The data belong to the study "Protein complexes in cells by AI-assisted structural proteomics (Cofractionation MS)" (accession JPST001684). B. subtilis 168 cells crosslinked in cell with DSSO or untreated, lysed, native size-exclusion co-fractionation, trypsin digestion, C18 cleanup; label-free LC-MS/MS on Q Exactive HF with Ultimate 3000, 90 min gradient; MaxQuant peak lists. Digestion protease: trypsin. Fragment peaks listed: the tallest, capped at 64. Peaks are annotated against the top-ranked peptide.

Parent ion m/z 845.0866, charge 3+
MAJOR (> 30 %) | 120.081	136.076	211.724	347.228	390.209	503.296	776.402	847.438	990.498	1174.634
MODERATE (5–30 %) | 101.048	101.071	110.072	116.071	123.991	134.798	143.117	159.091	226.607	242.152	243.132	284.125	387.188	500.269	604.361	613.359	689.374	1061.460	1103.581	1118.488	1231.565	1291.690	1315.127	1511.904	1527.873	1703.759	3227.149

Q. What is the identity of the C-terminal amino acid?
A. That is arginine (R).

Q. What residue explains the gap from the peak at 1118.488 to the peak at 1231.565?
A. For a gap of 113.077, the match is leucine or isoleucine (L/I), with residue mass 113.084.

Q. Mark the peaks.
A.
990.498  y8
847.438  y7
503.296  y4
776.402  y6
1174.634  y10
120.081  immonium F
390.209  y3
1118.488  b11
1103.581  y9
689.374  y5
1061.460  b10
1231.565  b12
101.071  immonium Q
110.072  immonium H
159.091  immonium W
387.188  internal GTEV

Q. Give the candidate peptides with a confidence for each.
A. GGTEVHFGEFGIQALE[Methyl]ASWITNR, probability 90%

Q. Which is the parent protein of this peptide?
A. Large ribosomal subunit protein uL16 (rplP, P14577), residues 23 to 45.

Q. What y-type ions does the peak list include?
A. y3, y4, y5, y6, y7, y8, y9 and y10.

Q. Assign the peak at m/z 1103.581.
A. At m/z 1103.581: y9, corresponding to the last 9 residues (LEASWITNR), charge 1+.